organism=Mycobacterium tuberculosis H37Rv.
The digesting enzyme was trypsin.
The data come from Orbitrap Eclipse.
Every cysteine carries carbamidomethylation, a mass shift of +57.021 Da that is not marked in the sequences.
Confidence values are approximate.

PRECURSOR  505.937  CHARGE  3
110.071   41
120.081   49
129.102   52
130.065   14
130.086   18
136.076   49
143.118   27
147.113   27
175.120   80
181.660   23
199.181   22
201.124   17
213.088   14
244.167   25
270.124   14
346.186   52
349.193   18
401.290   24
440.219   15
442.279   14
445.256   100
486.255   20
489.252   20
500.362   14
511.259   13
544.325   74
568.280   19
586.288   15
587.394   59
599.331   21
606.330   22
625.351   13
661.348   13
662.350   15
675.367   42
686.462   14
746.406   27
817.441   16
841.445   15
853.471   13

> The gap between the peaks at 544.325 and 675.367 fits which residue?
The gap is 131.042, which matches methionine (M), residue mass 131.040.

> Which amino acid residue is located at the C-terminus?
R (arginine).

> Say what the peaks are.
y1 +R = 175.120, y3 +GN = 346.186, y4 +V = 445.256, y5 +V = 544.325, y6 +M = 675.367, y7 +A = 746.406, y8 +A = 817.441, b6 = 586.288, b9 +IAA = 841.445, b4-H2O = 440.219, b5-H2O = 511.259, b6-H2O = 568.280, int. SL = 201.124

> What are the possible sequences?
#1 ESLQAGIAAMVVGNR | high, 99%

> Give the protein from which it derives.
Methionine aminopeptidase 1 (map-1, P9WK21), residues 140 to 154.

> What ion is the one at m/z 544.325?
The ion observed at m/z 544.325 is y5. It represents the last 5 residues (VVGNR), charge 1+.